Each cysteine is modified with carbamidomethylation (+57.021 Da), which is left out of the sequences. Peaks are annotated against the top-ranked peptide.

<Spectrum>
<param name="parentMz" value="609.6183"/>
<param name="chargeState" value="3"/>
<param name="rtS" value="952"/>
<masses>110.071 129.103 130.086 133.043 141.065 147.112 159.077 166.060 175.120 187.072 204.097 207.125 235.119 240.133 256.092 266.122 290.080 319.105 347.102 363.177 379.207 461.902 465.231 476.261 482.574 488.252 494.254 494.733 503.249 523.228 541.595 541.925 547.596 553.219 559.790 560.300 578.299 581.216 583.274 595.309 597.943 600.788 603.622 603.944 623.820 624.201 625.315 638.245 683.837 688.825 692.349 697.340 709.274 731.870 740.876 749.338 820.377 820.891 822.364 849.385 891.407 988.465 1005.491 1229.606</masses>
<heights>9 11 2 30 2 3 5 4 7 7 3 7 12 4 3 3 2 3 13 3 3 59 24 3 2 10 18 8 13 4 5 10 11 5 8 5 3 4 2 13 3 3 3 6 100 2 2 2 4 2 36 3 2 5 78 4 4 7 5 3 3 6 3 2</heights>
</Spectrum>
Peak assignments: 175.120 (y1 +R), 523.228 (y4 +TSC), 1005.491 (y9), 503.249 (y9(2+)), 559.790 (y10(2+) +L), 595.309 (y11(2+) +A), 623.820 (y12(2+) +G), 692.349 (y13(2+) +H), 740.876 (y14(2+) +P), 494.254 (y14(3+)), 820.891 (y15(2+) +C), 547.596 (y15(3+)), 187.072 (b2 +GE), 347.102 (b3 +C), 581.216 (b5 +PH), 709.274 (b7 +GA), 822.364 (b8 +L), 749.338 (y6-NH3), 820.377 (y7-NH3), 891.407 (y8-NH3), 988.465 (y9-NH3), 494.733 (y9-NH3(2+)), 1229.606 (y12-NH3), 683.837 (y13-NH3(2+)), 731.870 (y14-H2O(2+)), 159.077 (a2), 319.105 (a3), 553.219 (a5), 603.944 (parent-NH3(3+)), 207.125 (internal PH-CO), 235.119 (internal PH), 240.133 (internal PAA), 290.080 (internal EC), 363.177 (internal PHGA), 379.207 (internal HGAL), 476.261 (internal PHGAL), 110.071 (immonium H), 133.043 (immonium C(cam))
Potential peptides:
  GECPHGALPAASRTSCR 99%
PTMs: only the fixed ones; Chemical formula: C72H119N27O25S2; Mass error: +1.0 ppm; Matched intensity: 72%; Cleavages seen: 9 of 16; Order not shown by the fragments: G1-E2, P9-R13, T14-C16

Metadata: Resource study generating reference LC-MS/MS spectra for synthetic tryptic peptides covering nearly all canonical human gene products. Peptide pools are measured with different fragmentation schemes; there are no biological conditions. Experimental condition: run type: standard. Fragmentation type: HCD. Source: synthetic peptides.